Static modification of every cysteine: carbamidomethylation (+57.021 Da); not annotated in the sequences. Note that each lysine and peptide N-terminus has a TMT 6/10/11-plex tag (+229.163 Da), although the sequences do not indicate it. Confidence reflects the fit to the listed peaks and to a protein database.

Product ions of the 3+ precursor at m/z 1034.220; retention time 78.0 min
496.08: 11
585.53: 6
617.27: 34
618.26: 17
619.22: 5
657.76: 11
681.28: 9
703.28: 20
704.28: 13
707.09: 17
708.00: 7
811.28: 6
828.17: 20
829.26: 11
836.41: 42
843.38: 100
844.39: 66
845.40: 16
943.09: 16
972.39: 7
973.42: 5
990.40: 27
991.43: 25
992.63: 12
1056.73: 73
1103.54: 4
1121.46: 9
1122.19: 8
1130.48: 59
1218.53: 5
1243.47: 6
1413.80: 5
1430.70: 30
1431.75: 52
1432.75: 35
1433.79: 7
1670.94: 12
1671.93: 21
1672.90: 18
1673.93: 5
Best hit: VVGSMPTAGSAGSVPENLNLFPEPGSK 90%
Explained intensity: 44% | Bonds covered: 6 of 26 | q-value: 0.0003 | From protein: Stromal membrane-associated protein 2 (SMAP2, Q8WU79) | Location: 228-254
Assignments:
* 496.08 = y7++
* 617.27 = y4
* 618.26 = y4 13C
* 657.76 = b13-H2O++ or b13-NH3++
* 703.28 = b5
* 836.41 = y13++
* 843.38 = y6
* 844.39 = y6 13C
* 990.40 = y7
* 1103.54 = y8
* 1430.70 = b14
* 1670.94 = y13

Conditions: The sample was sourced from Homo sapiens. Recorded for this sample: material: cells (streptavidin-enriched proximity-labeled proteins); genotype: doxycycline-inducible AT1R-APEX overexpression; extract: biotin-streptavidin enrichment; method: TMT multiplexed labeling, Orbitrap. The protease used was trypsin. Fragmented using CID. Fragment masses are of low resolution, good to about 0.5 m/z.